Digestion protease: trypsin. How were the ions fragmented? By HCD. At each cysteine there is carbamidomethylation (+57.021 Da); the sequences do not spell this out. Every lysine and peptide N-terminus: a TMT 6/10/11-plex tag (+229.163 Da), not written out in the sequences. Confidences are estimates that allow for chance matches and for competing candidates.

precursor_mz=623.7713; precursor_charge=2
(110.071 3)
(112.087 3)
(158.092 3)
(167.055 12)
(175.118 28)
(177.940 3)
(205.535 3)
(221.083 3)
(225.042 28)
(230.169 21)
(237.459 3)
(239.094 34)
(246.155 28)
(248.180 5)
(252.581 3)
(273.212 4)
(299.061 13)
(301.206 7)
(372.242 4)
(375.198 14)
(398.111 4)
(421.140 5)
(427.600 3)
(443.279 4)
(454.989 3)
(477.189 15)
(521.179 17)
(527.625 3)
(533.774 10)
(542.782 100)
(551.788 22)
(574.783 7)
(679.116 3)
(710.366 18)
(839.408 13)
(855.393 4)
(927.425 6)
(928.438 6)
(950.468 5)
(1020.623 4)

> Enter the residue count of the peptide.
Residues: 9.

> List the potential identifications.
1. AAAS[Phospho]M[Oxidation]DEAR (secure)

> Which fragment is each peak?
246.155 is y2; 175.118 is y1; 230.169 is intact tag; 375.198 is y3; 574.783 is parent-H3PO4²⁺; 301.206 is b1; 372.242 is b2; 273.212 is a1; 443.279 is b3; 112.087 is imm(R-NH3); 158.092 is y1-NH3

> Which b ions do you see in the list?
b1, b2 and b3.